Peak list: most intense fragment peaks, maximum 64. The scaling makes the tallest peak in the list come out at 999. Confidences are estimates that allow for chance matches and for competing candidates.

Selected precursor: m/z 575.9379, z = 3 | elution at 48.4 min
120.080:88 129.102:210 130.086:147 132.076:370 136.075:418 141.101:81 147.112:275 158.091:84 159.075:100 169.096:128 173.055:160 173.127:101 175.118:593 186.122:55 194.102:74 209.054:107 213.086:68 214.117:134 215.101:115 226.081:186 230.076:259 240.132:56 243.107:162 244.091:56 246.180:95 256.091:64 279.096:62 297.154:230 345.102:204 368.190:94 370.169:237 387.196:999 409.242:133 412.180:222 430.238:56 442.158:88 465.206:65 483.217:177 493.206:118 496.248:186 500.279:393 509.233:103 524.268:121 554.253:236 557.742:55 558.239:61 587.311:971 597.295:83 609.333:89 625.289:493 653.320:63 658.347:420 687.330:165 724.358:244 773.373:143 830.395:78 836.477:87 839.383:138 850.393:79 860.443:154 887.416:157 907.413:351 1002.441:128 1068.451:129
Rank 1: APAQDAAVDGGDASLPDR
Chance of being right: 99%
Mods: none; Error: -2.7 ppm; Share of listed intensity explained: 64%; Cleavages seen: 15 of 17; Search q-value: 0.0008; Protein's organism: Sparus aurata; Order not fixed by the main ion series: A1-P2, P16-D17
Fragment annotation:
m/z 141.101: a2
m/z 158.091: y1-NH3
m/z 159.075: AS internal
m/z 169.096: b2
m/z 173.055: DG internal
m/z 175.118: y1
m/z 194.102: y3++
m/z 213.086: PD internal
m/z 215.101: VD internal
m/z 230.076: DGG internal
m/z 240.132: b3
m/z 244.091: QD internal
m/z 297.154: PAQ internal
m/z 345.102: DGGD internal
m/z 368.190: b4
m/z 370.169: y3-NH3
m/z 387.196: y3
m/z 412.180: PAQD internal
m/z 465.206: b5-H2O
m/z 483.217: b5
m/z 493.206: y10-NH3++
m/z 500.279: y4
m/z 554.253: b6
m/z 587.311: y5
m/z 597.295: a7
m/z 625.289: b7
m/z 658.347: y6
m/z 724.358: b8
m/z 773.373: y7
m/z 830.395: y8
m/z 839.383: b9
m/z 887.416: y9
m/z 1002.441: y10
m/z 1068.451: b12

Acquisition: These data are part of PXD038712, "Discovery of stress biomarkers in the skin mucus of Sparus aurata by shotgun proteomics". Sample species: Sparus aurata. Sample conditions: material: skin mucus; treatment: hypoxia. The protein sample was treated with trypsin for digestion. Which instrument? Q Exactive.